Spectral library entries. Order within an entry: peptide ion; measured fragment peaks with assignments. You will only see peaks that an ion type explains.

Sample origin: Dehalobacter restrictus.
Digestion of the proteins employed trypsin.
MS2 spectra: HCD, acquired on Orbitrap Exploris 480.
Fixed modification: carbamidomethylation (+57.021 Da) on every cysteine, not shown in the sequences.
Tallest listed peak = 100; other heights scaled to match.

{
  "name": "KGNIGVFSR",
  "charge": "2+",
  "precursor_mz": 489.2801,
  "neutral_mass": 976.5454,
  "ions": {"112.087": [5, "immonium R-NH3"], "120.081": [16, "immonium F"], "158.092": [7, "y1-NH3"], "168.113": [4, "b2-H2O"], "169.097": [6, "b2-NH3"], "175.119": [35, "y1"], "186.124": [8, "b2"], "245.125": [4, "y2-NH3"], "262.154": [3, "y2"], "283.140": [16, "b3-NH3"], "300.168": [7, "b3"], "384.224": [14, "NIGV internal"], "385.256": [18, "a4"], "392.193": [9, "y3-NH3"], "396.224": [5, "b4-NH3"], "409.219": [13, "y3"], "413.251": [7, "b4"], "480.275": [6, "prec-H2O^2"], "480.767": [16, "prec-NH3^2"], "508.289": [8, "y4"], "548.286": [3, "y5-NH3"], "565.309": [88, "y5"], "569.342": [4, "b6"], "678.393": [24, "y6"], "775.407": [4, "y7-NH3"], "792.436": [29, "y7"], "832.435": [5, "y8-NH3"], "849.457": [100, "y8"]}
}
Certainty: 0.99

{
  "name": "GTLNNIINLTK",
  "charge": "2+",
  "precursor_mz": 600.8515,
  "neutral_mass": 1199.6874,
  "ions": {"129.102": [23, "y1-H2O"], "130.086": [17, "y1-NH3"], "131.081": [23, "a2"], "141.066": [10, "b2-H2O"], "147.113": [29, "y1"], "159.076": [27, "b2"], "187.144": [16, "TL-CO internal"], "200.139": [15, "LN-CO internal"], "215.139": [10, "TL internal"], "228.135": [59, "LN internal"], "229.093": [18, "NN internal"], "230.150": [9, "y2-H2O"], "248.161": [49, "y2"], "254.150": [38, "b3-H2O"], "329.183": [7, "TLN internal"], "341.219": [22, "NII internal"], "342.178": [31, "LNN internal"], "361.245": [27, "y3"], "368.192": [7, "b4-H2O"], "442.267": [6, "INLT internal"], "455.262": [17, "LNNI internal"], "458.260": [12, "y4-NH3"], "475.287": [73, "y4"], "483.219": [15, "b5-NH3"], "588.371": [100, "y5"], "596.304": [8, "b6-NH3"], "701.456": [41, "y6"], "798.474": [8, "y7-NH3"], "815.498": [47, "y7"], "912.514": [22, "y8-NH3"], "929.541": [62, "y8"], "1025.602": [8, "y9-NH3"], "1042.625": [15, "y9"]}
}
Certainty: 0.99